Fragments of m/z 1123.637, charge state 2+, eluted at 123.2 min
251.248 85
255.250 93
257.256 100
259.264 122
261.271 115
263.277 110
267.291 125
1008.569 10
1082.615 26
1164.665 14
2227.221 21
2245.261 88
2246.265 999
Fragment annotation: 1082.615 [y7], 1008.569 [b6], 1164.665 [b8 +GV], 2246.265 [prec]
Peptide call: (+304.21)-EGYLQIGVPTQAAYK(+304.21) (60%)
Observed mass: 2245.259 Da

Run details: The sample is from Cricetulus griseus. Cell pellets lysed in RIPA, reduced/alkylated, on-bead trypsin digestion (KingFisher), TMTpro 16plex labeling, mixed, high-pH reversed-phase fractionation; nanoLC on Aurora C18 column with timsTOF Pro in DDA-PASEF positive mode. The sample: run type: fraction series; strain: CHO-K1 GS; material: cells; extract: tryptic peptides, high pH reversed-phase fraction; fraction: fraction 3. Proteolytic enzyme: trypsin. The instrument was timsTOF Pro.